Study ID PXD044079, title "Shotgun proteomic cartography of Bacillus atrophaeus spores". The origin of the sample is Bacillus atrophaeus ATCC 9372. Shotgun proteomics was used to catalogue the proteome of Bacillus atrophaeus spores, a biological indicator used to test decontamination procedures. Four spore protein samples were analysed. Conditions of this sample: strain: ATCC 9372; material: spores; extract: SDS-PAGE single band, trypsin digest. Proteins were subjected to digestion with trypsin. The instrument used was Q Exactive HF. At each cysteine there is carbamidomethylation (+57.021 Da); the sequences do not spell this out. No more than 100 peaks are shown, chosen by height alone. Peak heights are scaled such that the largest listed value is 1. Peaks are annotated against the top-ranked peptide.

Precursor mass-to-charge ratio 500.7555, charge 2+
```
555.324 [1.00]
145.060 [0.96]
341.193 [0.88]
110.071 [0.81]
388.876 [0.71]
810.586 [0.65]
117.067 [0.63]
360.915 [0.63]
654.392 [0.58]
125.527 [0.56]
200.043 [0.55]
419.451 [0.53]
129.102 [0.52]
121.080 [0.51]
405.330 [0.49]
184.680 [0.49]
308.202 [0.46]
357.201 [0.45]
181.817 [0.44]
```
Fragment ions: 341.193 y3, 555.324 y5, 654.392 y6, 145.060 b2, 129.102 y1-H2O, 117.067 a2, 110.071 imm. H
Plausible peptides:
* SGSDVTIHGK (very likely)
Modified residues: none; Chemical formula: C41H69N13O16; Theoretical neutral mass: 999.4985 Da; Intensity explained: 45%; Cleavages seen: 4 of 9; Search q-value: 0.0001; Species: Bacillus atrophaeus; Neutral mass: 999.496 Da